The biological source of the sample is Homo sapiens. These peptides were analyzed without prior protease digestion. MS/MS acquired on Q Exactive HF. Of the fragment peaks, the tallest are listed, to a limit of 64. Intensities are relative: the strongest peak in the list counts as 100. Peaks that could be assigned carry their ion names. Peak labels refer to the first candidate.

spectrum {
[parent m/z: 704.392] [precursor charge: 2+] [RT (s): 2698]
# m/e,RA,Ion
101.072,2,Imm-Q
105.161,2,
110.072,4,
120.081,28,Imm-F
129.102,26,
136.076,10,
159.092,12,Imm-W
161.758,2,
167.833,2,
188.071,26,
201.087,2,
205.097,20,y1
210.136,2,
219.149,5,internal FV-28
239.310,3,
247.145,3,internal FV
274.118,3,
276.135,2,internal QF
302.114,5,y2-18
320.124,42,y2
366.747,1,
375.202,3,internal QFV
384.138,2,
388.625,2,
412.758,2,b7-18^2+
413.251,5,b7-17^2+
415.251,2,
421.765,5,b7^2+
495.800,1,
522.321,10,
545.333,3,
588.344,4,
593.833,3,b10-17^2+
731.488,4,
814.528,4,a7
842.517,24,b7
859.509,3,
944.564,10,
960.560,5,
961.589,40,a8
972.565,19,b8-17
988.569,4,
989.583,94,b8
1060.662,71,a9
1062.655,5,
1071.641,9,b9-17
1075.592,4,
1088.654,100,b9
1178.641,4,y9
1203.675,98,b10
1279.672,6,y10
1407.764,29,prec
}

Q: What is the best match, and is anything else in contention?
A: KTKRSIQFVDW, probability 0.99